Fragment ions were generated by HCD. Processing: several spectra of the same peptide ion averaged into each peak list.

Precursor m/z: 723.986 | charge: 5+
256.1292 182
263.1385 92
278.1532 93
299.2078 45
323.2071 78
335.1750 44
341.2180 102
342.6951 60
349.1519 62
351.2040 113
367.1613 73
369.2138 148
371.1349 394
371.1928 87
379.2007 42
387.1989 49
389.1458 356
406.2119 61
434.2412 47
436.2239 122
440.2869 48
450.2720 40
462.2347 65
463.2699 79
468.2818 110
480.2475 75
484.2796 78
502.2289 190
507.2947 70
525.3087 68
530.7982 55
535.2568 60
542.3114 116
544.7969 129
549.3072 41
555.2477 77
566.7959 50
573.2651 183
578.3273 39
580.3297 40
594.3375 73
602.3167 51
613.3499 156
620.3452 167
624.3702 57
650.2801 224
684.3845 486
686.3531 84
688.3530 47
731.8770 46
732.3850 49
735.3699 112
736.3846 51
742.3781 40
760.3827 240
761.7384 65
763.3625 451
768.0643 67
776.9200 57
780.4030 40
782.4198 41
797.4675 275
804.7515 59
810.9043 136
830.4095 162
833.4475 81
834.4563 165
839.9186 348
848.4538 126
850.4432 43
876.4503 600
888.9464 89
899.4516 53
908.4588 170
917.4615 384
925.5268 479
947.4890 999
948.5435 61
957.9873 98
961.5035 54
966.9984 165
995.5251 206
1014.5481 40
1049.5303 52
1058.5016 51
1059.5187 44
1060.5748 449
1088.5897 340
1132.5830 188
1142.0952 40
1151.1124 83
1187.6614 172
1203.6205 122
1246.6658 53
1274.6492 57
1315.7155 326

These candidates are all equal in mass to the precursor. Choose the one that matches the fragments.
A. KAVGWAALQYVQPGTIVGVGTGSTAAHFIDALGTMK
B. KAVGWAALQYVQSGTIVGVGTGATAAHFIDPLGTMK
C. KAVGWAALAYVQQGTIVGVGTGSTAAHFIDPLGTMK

Best fit: A

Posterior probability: 0.99
Interpreted peaks:
y2+	278.15
y3+	379.20
y4+	436.22
y5+	549.31
y6+	620.35
y7+	735.37
y8+	848.45
y9+	995.53
y10+	1132.58
y10++	566.80
y11+	1203.62
y11++	602.32
y12+	1274.65
y13++	688.35
y14++	731.88
y15++	760.38
y16++	810.90
y18++	888.95
y19++	917.46
y20++	967.00
y24++	1151.11
b3+	299.21
b5+	542.31
b6+	613.35
b7+	684.38
b7++	342.70
b8+	797.47
b9+	925.53
b9++	463.27
b10+	1088.59
b10++	544.80
b11+	1187.66
b11++	594.34
b12+	1315.72
y17-H2O++	830.41
y19-H2O++	908.46
y20-H2O++	957.99
y24-H2O++	1142.10
b15-H2O++	776.92
int. PGT	256.13
int. YV	263.14
int. PGTI	369.21
int. PGTIV	468.28
int. PGTIVG	525.31
y14++ isotope	732.39
y7+ isotope	736.38